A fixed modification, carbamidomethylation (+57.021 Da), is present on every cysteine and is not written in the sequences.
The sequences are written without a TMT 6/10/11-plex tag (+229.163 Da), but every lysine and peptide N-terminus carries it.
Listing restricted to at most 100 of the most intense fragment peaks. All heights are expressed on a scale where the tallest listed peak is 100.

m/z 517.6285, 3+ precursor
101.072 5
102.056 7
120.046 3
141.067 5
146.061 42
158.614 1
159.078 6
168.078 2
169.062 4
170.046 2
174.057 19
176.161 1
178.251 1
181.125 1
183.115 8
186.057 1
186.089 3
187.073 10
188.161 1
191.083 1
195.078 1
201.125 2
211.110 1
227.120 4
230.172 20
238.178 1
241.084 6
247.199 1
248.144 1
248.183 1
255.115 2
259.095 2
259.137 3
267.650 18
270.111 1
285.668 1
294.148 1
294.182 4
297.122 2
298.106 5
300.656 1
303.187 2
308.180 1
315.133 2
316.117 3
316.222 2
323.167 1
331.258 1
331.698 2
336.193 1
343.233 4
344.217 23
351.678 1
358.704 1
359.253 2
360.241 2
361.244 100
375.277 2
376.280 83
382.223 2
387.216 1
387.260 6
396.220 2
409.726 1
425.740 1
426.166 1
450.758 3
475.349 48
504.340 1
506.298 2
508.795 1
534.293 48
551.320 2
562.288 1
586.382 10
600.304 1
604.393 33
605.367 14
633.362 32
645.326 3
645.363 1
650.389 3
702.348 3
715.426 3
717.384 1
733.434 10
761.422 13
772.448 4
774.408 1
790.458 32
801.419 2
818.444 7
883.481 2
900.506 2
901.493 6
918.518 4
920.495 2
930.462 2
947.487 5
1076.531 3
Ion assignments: y1 at 376.280, y2 at 475.349, y2++ at 238.178, y3 at 604.393, y4 at 733.434, y5 at 790.458, y6 at 918.518, b1 at 344.217, b2 at 534.293, b3 at 633.362, b4 at 761.422, b5 at 818.444, b6 at 947.487, b7 at 1076.531, y1-NH3 at 359.253, y3-H2O at 586.382, y4-H2O at 715.426, y5-H2O at 772.448, y5-NH3++ at 387.216, y6-H2O at 900.506, y6-NH3 at 901.493, y6-H2O++ at 450.758, b5-NH3 at 801.419, b6-NH3 at 930.462, a1 at 316.222, a2 at 506.298, a3 at 605.367, internal GE-CO at 159.078, internal GE-H2O at 169.062, internal QG at 186.089, internal GE at 187.073, internal EE-H2O at 241.084, internal EE at 259.095, internal QGE-H2O at 297.122, internal GEE-H2O at 298.106, internal QGE at 315.133, internal GEE at 316.117, imm(Q) at 101.072, imm(E) at 102.056, whole tag at 230.172
Plausible peptides:
- NW(kyn)VQGEEVK, very likely
Mods: oxidation to kynurenine on W2
Error: +8.4 ppm
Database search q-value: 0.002
Source protein: Aspartate-semialdehyde dehydrogenase (asd, B8FQZ0)
Location: 172-180
Protein's organism: Desulfitobacterium hafniense
Observed mass: 1549.864 Da
Residues whose order the peaks leave open: none

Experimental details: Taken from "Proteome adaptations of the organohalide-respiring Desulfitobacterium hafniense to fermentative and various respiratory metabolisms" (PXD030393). Material from Desulfitobacterium hafniense DCB-2 was analysed. Sample details: strain: DCB-2; material: cells; extract: OFF-Gel peptide fraction; fraction: 02. Enzyme: trypsin. Instrument used: Orbitrap Fusion Lumos. Fragmentation used: HCD.